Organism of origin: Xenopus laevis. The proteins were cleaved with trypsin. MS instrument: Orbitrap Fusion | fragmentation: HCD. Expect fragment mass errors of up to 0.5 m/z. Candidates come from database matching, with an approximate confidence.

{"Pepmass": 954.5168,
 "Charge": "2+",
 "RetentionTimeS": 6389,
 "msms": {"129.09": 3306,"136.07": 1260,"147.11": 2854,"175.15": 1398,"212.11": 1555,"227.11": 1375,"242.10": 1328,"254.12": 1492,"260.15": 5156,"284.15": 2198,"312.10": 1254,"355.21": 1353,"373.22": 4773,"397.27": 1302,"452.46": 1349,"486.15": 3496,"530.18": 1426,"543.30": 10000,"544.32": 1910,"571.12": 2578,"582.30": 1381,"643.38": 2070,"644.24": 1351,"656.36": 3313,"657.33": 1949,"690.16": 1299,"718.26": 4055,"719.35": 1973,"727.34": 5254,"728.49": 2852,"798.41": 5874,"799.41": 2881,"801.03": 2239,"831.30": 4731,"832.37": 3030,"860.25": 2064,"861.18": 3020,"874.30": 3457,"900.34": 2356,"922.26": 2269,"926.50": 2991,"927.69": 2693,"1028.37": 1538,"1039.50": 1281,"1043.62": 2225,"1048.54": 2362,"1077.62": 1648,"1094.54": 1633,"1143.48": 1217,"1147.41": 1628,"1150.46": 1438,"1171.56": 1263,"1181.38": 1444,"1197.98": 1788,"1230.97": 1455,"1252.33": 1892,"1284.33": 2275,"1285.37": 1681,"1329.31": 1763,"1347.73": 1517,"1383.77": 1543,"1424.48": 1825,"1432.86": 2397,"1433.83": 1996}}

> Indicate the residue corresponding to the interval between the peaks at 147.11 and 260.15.
For a gap of 113.04, the match is leucine or isoleucine (L/I), with residue mass 113.08.

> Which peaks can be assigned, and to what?
147.11 y1 +K, 260.15 y2 +L, 373.22 y3 +I, 486.15 y4 +L, 543.30 y5 +G, 656.36 y6 +L, 727.34 y7 +A, 798.41 y8 +A, 926.50 y9 +Q, 1077.62 y10 +C(triox), 571.12 b5, 718.26 b6 +F, 831.30 b7 +L, 1181.38 b10 +C(triox)QA, 1252.33 b11 +A, 129.09 y1-H2O, 242.10 y2-H2O, 355.21 y3-H2O, 690.16 a6, 544.32 y5 iso1, 719.35 b6 iso1, 728.49 y7 iso1, 799.41 y8 iso1, 832.37 b7 iso1

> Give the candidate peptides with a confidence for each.
1. STPREFLC(triox)QAALGLILK (prob. 90%)

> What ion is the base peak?
It is y5 at m/z 543.30: the last 5 residues (GLILK), charge 1+.